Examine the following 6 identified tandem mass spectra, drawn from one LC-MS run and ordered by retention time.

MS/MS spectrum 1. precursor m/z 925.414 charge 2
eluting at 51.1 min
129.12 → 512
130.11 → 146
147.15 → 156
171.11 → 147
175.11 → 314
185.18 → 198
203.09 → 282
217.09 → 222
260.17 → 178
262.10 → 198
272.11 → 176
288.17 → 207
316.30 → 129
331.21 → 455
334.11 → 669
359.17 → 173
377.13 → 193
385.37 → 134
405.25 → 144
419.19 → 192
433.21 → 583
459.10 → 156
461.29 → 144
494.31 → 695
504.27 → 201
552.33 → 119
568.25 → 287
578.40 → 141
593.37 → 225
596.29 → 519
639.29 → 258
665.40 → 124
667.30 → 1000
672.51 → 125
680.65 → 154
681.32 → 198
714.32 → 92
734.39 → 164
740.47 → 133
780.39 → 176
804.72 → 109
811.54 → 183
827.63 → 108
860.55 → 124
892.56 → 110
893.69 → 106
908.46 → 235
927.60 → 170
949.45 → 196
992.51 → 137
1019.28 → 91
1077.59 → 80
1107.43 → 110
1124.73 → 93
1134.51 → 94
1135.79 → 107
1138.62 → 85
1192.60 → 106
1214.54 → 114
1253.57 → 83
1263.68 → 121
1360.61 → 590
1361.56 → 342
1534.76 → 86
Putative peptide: MALCAPADQSQSWAQDK
P(correct): 90%
Explained peaks:
129.12 → 512 y1-H2O
130.11 → 146 none
147.15 → 156 y1
171.11 → 147 none
175.11 → 314 a2
185.18 → 198 b2-H2O
203.09 → 282 b2
217.09 → 222 none
260.17 → 178 none
262.10 → 198 y2
272.11 → 176 none
288.17 → 207 a3
316.30 → 129 b3
331.21 → 455 none
334.11 → 669 none
359.17 → 173 none
377.13 → 193 none
385.37 → 134 none
405.25 → 144 none
419.19 → 192 b4
433.21 → 583 none
459.10 → 156 none
461.29 → 144 y4
494.31 → 695 none
504.27 → 201 none
552.33 → 119 none
568.25 → 287 none
578.40 → 141 none
593.37 → 225 none
596.29 → 519 none
639.29 → 258 none
665.40 → 124 none
667.30 → 1000 none
672.51 → 125 none
680.65 → 154 none
681.32 → 198 none
714.32 → 92 none
734.39 → 164 y6
740.47 → 133 none
780.39 → 176 none
804.72 → 109 none
811.54 → 183 none
827.63 → 108 none
860.55 → 124 none
892.56 → 110 none
893.69 → 106 none
908.46 → 235 none
927.60 → 170 none
949.45 → 196 y8
992.51 → 137 none
1019.28 → 91 none
1077.59 → 80 y9
1107.43 → 110 none
1124.73 → 93 none
1134.51 → 94 none
1135.79 → 107 none
1138.62 → 85 none
1192.60 → 106 y10
1214.54 → 114 none
1253.57 → 83 none
1263.68 → 121 y11
1360.61 → 590 y12
1361.56 → 342 y12 iso1
1534.76 → 86 y14

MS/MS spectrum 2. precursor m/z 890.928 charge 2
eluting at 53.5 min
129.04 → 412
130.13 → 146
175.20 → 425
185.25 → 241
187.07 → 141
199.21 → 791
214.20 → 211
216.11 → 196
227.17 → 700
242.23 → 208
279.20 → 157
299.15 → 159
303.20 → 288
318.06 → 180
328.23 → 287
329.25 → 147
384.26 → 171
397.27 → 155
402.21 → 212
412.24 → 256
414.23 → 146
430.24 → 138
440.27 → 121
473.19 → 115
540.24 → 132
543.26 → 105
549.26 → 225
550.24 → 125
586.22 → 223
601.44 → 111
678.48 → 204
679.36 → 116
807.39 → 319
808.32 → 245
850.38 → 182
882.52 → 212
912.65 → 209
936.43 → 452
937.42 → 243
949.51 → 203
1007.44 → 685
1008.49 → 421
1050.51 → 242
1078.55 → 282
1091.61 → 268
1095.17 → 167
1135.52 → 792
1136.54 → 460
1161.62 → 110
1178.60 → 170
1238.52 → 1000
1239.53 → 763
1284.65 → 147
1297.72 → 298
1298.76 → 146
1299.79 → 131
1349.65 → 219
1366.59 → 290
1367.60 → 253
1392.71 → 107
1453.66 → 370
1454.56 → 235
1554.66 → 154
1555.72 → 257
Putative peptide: LLTSQCGAAEEEFVQR
P(correct): 90%
Explained peaks:
129.04 → 412 none
130.13 → 146 none
175.20 → 425 y1
185.25 → 241 none
187.07 → 141 none
199.21 → 791 a2
214.20 → 211 none
216.11 → 196 none
227.17 → 700 b2
242.23 → 208 none
279.20 → 157 none
299.15 → 159 none
303.20 → 288 y2
318.06 → 180 none
328.23 → 287 b3
329.25 → 147 none
384.26 → 171 y3-H2O
397.27 → 155 b4-H2O
402.21 → 212 y3
412.24 → 256 none
414.23 → 146 none
430.24 → 138 none
440.27 → 121 none
473.19 → 115 none
540.24 → 132 y9^2+
543.26 → 105 b5
549.26 → 225 y4
550.24 → 125 none
586.22 → 223 none
601.44 → 111 none
678.48 → 204 y5
679.36 → 116 y5 iso1
807.39 → 319 y6
808.32 → 245 none
850.38 → 182 none
882.52 → 212 none
912.65 → 209 none
936.43 → 452 y7
937.42 → 243 y7 iso1
949.51 → 203 none
1007.44 → 685 y8
1008.49 → 421 y8 iso1
1050.51 → 242 none
1078.55 → 282 y9
1091.61 → 268 none
1095.17 → 167 none
1135.52 → 792 y10
1136.54 → 460 y10 iso1
1161.62 → 110 none
1178.60 → 170 none
1238.52 → 1000 y11
1239.53 → 763 y11 iso1
1284.65 → 147 none
1297.72 → 298 none
1298.76 → 146 none
1299.79 → 131 none
1349.65 → 219 none
1366.59 → 290 y12
1367.60 → 253 y12 iso1
1392.71 → 107 none
1453.66 → 370 y13
1454.56 → 235 y13 iso1
1554.66 → 154 y14
1555.72 → 257 none

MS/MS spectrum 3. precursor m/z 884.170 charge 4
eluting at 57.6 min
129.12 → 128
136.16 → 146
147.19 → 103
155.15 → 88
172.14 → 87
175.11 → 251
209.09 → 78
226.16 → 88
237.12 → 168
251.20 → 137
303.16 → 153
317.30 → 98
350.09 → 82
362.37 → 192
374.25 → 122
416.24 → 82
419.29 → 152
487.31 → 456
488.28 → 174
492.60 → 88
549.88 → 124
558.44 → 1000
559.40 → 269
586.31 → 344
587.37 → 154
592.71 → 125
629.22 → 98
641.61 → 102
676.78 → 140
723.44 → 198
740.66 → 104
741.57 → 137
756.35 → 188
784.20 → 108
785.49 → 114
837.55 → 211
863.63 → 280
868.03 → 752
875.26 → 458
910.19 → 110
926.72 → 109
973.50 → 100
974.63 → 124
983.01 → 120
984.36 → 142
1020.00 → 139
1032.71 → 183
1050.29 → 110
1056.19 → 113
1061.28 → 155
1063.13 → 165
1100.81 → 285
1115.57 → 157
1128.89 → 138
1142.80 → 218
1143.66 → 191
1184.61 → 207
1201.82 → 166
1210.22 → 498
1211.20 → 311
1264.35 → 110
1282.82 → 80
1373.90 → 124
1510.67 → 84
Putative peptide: NGMAIIRPPGHHAQHSLM[+15.9949]DGYCM[+15.9949]FNHVAVAAR
P(correct): 90%
Explained peaks:
129.12 → 128 none
136.16 → 146 immonium Y
147.19 → 103 none
155.15 → 88 none
172.14 → 87 b2
175.11 → 251 y1
209.09 → 78 y4^2+
226.16 → 88 none
237.12 → 168 none
251.20 → 137 none
303.16 → 153 b3
317.30 → 98 y3
350.09 → 82 none
362.37 → 192 y7^2+
374.25 → 122 b4
416.24 → 82 y4
419.29 → 152 y8^2+
487.31 → 456 y5
488.28 → 174 y5 iso1
492.60 → 88 none
549.88 → 124 none
558.44 → 1000 none
559.40 → 269 none
586.31 → 344 y6
587.37 → 154 y6 iso1
592.71 → 125 none
629.22 → 98 none
641.61 → 102 b12^2+
676.78 → 140 b13^2+
723.44 → 198 y7
740.66 → 104 none
741.57 → 137 none
756.35 → 188 b7
784.20 → 108 none
785.49 → 114 y14^2+
837.55 → 211 y8
863.63 → 280 none
868.03 → 752 none
875.26 → 458 none
910.19 → 110 none
926.72 → 109 none
973.50 → 100 none
974.63 → 124 none
983.01 → 120 b18^2+
984.36 → 142 y9
1020.00 → 139 none
1032.71 → 183 none
1050.29 → 110 none
1056.19 → 113 none
1061.28 → 155 none
1063.13 → 165 none
1100.81 → 285 none
1115.57 → 157 none
1128.89 → 138 none
1142.80 → 218 none
1143.66 → 191 none
1184.61 → 207 none
1201.82 → 166 none
1210.22 → 498 none
1211.20 → 311 none
1264.35 → 110 y22^2+
1282.82 → 80 none
1373.90 → 124 none
1510.67 → 84 none

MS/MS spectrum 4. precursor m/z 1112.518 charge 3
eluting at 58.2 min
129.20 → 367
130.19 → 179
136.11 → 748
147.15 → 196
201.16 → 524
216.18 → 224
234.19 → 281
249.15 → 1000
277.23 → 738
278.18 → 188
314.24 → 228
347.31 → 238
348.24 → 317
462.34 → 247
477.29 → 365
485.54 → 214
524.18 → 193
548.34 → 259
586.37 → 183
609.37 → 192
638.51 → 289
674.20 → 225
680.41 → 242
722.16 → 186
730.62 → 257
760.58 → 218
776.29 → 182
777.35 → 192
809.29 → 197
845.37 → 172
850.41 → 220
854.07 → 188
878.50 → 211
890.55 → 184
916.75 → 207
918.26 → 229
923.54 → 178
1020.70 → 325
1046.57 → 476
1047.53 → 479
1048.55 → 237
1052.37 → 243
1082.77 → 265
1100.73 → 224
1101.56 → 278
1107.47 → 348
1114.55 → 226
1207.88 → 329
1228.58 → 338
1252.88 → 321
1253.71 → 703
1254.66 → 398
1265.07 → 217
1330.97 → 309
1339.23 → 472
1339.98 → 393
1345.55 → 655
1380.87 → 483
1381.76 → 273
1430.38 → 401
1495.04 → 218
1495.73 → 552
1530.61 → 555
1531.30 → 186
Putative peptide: YLAEVACGDDRKQTIDNSQGAYQEAFDISK
P(correct): 90%
Explained peaks:
129.20 → 367 y1-H2O
130.19 → 179 none
136.11 → 748 immonium Y
147.15 → 196 y1
201.16 → 524 none
216.18 → 224 y2-H2O
234.19 → 281 y2
249.15 → 1000 a2
277.23 → 738 b2
278.18 → 188 none
314.24 → 228 none
347.31 → 238 y3
348.24 → 317 b3
462.34 → 247 y4
477.29 → 365 b4
485.54 → 214 none
524.18 → 193 none
548.34 → 259 a5
586.37 → 183 y10^2+
609.37 → 192 y5
638.51 → 289 none
674.20 → 225 none
680.41 → 242 y6
722.16 → 186 none
730.62 → 257 none
760.58 → 218 none
776.29 → 182 b14^2+
777.35 → 192 none
809.29 → 197 y7
845.37 → 172 none
850.41 → 220 none
854.07 → 188 none
878.50 → 211 none
890.55 → 184 none
916.75 → 207 none
918.26 → 229 none
923.54 → 178 none
1020.70 → 325 y28^3+
1046.57 → 476 none
1047.53 → 479 none
1048.55 → 237 none
1052.37 → 243 none
1082.77 → 265 none
1100.73 → 224 y9
1101.56 → 278 none
1107.47 → 348 none
1114.55 → 226 none
1207.88 → 329 y21^2+
1228.58 → 338 y11
1252.88 → 321 none
1253.71 → 703 none
1254.66 → 398 none
1265.07 → 217 y22^2+
1330.97 → 309 none
1339.23 → 472 none
1339.98 → 393 none
1345.55 → 655 y24^2+
1380.87 → 483 y25^2+
1381.76 → 273 none
1430.38 → 401 y26^2+
1495.04 → 218 y27^2+ or b27^2+
1495.73 → 552 none
1530.61 → 555 y28^2+
1531.30 → 186 none

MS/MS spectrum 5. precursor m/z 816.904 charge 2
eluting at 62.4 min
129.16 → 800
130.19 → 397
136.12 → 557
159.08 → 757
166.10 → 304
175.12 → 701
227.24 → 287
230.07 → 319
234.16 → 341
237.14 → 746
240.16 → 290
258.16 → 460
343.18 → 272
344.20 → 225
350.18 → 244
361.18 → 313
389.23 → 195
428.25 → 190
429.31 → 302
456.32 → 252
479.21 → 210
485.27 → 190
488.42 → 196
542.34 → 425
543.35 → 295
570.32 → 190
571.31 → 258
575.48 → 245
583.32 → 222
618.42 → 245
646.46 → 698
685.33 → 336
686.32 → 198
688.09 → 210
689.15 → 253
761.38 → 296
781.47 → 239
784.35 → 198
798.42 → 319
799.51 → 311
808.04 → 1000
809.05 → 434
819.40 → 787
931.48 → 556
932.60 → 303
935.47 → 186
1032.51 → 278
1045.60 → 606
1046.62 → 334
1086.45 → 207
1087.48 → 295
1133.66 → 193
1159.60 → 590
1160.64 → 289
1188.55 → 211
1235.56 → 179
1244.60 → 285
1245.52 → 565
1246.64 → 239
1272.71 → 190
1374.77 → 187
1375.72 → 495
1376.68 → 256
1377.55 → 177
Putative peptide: QECLNNIGDASSLIR
P(correct): 90%
Explained peaks:
129.16 → 800 none
130.19 → 397 none
136.12 → 557 none
159.08 → 757 none
166.10 → 304 none
175.12 → 701 y1
227.24 → 287 none
230.07 → 319 a2
234.16 → 341 none
237.14 → 746 none
240.16 → 290 b2-H2O
258.16 → 460 b2
343.18 → 272 b3-H2O
344.20 → 225 none
350.18 → 244 none
361.18 → 313 b3
389.23 → 195 none
428.25 → 190 none
429.31 → 302 none
456.32 → 252 b4-H2O
479.21 → 210 none
485.27 → 190 none
488.42 → 196 y4
542.34 → 425 none
543.35 → 295 none
570.32 → 190 b5-H2O
571.31 → 258 b5-NH3 or y11-H2O^2+
575.48 → 245 y5
583.32 → 222 none
618.42 → 245 none
646.46 → 698 y6
685.33 → 336 b6-NH3
686.32 → 198 b6-NH3 iso1
688.09 → 210 none
689.15 → 253 none
761.38 → 296 y7
781.47 → 239 none
784.35 → 198 none
798.42 → 319 b7-NH3
799.51 → 311 none
808.04 → 1000 prec-H2O^2+
809.05 → 434 none
819.40 → 787 none
931.48 → 556 y9
932.60 → 303 y9 iso1
935.47 → 186 none
1032.51 → 278 none
1045.60 → 606 y10
1046.62 → 334 y10 iso1
1086.45 → 207 none
1087.48 → 295 none
1133.66 → 193 none
1159.60 → 590 y11
1160.64 → 289 y11 iso1
1188.55 → 211 none
1235.56 → 179 none
1244.60 → 285 none
1245.52 → 565 none
1246.64 → 239 none
1272.71 → 190 y12
1374.77 → 187 none
1375.72 → 495 y13
1376.68 → 256 y13 iso1
1377.55 → 177 none

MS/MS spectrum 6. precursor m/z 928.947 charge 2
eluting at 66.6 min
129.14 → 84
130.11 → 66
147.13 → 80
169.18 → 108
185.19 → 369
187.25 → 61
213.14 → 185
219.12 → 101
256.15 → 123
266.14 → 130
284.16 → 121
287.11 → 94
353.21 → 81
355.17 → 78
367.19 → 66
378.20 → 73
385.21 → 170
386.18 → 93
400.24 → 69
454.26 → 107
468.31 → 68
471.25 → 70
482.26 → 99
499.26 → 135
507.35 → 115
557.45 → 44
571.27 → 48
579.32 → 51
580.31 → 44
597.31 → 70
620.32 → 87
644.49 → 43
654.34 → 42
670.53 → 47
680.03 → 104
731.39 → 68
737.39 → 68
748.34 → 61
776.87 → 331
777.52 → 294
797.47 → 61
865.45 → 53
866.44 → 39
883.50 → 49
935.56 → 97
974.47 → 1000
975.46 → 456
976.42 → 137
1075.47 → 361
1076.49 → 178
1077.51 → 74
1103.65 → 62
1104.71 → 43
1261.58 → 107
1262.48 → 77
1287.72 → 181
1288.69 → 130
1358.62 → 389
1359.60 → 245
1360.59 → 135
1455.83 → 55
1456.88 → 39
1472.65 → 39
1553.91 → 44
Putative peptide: VIGDNPWTPEQLEQCK
P(correct): 90%
Explained peaks:
129.14 → 84 y1-H2O
130.11 → 66 none
147.13 → 80 y1
169.18 → 108 none
185.19 → 369 a2
187.25 → 61 none
213.14 → 185 b2
219.12 → 101 none
256.15 → 123 none
266.14 → 130 none
284.16 → 121 none
287.11 → 94 none
353.21 → 81 none
355.17 → 78 none
367.19 → 66 b4-H2O
378.20 → 73 y3
385.21 → 170 b4
386.18 → 93 none
400.24 → 69 none
454.26 → 107 none
468.31 → 68 none
471.25 → 70 a5
482.26 → 99 b5-NH3
499.26 → 135 b5
507.35 → 115 y4
557.45 → 44 none
571.27 → 48 none
579.32 → 51 b6-NH3
580.31 → 44 none
597.31 → 70 none
620.32 → 87 y5
644.49 → 43 none
654.34 → 42 none
670.53 → 47 none
680.03 → 104 y11^2+
731.39 → 68 y6-NH3
737.39 → 68 none
748.34 → 61 y6
776.87 → 331 none
777.52 → 294 none
797.47 → 61 none
865.45 → 53 b8-H2O
866.44 → 39 none
883.50 → 49 b8
935.56 → 97 none
974.47 → 1000 y8
975.46 → 456 y8 iso1
976.42 → 137 none
1075.47 → 361 y9
1076.49 → 178 y9 iso1
1077.51 → 74 none
1103.65 → 62 none
1104.71 → 43 none
1261.58 → 107 y10
1262.48 → 77 y10 iso1
1287.72 → 181 none
1288.69 → 130 none
1358.62 → 389 y11
1359.60 → 245 y11 iso1
1360.59 → 135 none
1455.83 → 55 none
1456.88 → 39 none
1472.65 → 39 y12
1553.91 → 44 none

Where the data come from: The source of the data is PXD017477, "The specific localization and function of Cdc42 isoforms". Material from Homo sapiens was analysed. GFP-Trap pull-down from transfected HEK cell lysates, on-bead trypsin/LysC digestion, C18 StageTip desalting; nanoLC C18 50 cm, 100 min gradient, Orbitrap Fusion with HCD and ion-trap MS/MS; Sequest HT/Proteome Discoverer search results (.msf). Conditions of this sample: strain: HEK; material: cell lysate; extract: GFP-Trap immunoprecipitation, on-bead trypsin/LysC digest; time: 2 days after transfection. Protease used: trypsin. The spectra come from Orbitrap Fusion, and fragmentation was by HCD. Fragments were measured at unit resolution, so match them within 0.5 m/z.